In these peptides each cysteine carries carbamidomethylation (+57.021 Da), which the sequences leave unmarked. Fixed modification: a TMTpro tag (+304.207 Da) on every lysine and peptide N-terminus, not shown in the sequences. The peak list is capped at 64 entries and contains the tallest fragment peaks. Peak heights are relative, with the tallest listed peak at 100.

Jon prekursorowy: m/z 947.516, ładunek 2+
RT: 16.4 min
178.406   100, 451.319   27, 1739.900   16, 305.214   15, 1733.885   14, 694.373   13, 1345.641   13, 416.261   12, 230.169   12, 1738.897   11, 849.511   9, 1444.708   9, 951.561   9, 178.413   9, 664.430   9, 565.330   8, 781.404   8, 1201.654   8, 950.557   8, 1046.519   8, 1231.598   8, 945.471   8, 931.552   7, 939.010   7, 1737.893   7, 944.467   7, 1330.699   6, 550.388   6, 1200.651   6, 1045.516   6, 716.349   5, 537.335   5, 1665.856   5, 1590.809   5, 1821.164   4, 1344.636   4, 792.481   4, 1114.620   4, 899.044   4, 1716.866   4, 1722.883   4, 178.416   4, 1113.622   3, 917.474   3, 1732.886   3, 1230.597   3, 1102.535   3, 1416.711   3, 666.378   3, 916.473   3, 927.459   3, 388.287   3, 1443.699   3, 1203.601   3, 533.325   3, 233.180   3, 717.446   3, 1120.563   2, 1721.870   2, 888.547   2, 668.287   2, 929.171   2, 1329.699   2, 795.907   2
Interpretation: PYESYTGQNVK (confidence 99%)
PTMs: only the fixed ones
Chemical formula: C73[13C]14H134N16[15N]4O26
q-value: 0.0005
From protein: Vacuolar protein sorting-associated protein 26B (VPS26B, Q4G0F5)
Measured neutral mass: 1893.017 Da
Marked peaks:
  451.32 y1 +K
  550.39 y2 +V
  664.43 y3 +N
  792.48 y4 +Q
  849.51 y5 +G
  950.56 y6 +T
  1113.62 y7 +Y
  1200.65 y8 +S
  1329.70 y9 +E
  565.33 b2 +PY
  694.37 b3 +E
  781.40 b4 +S
  944.47 b5 +Y
  1045.52 b6 +T
  1102.54 b7 +G
  1230.60 b8 +Q
  1344.64 b9 +N
  1443.70 b10 +V
  537.34 a2
  666.38 a3
  916.47 a5
  305.21 intact tag
  917.47 a5+i
  945.47 b5+i
  951.56 y6+i
  1046.52 b6+i
  1114.62 y7+i
  1201.65 y8+i

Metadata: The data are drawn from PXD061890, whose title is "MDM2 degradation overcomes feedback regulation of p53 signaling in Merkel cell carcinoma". Sample from Homo sapiens. Enzyme used for proteolysis: trypsin. Tandem mass spectra were obtained on Orbitrap Fusion Lumos by means of HCD fragmentation.